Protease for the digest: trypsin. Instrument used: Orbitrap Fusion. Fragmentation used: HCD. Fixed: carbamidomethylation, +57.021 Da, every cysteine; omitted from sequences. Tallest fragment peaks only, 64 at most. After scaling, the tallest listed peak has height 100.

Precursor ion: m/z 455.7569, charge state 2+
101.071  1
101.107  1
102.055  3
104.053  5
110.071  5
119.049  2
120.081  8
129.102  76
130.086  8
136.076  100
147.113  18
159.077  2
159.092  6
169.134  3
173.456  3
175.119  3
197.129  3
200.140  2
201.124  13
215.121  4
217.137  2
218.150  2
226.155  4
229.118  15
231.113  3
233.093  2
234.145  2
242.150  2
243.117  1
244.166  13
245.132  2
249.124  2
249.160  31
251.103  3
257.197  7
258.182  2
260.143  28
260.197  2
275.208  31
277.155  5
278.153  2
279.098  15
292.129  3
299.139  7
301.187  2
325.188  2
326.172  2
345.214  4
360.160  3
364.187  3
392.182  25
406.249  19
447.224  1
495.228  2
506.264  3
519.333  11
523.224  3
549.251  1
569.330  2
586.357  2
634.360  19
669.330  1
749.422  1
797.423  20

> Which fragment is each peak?
mz,ion
101.107,K immonium
104.053,M immonium
129.102,y1-18
130.086,y1-17
136.076,Y immonium
147.113,y1
201.124,int(DI-28)
217.137,int(IM-28)
229.118,int(DI)
245.132,int(IM)
249.160,a2
251.103,int(YD-28)
257.197,y2-18
258.182,y2-17
260.143,int(MK)
275.208,y2
277.155,b2
279.098,int(YD)
360.160,int(DIM)
364.187,a3
392.182,b3
406.249,y3
519.333,y4
523.224,int(YDIM)
634.360,y5
797.423,y6

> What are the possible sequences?
1. IYDIMKK (prob. 99%)

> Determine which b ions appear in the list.
b2 and b3.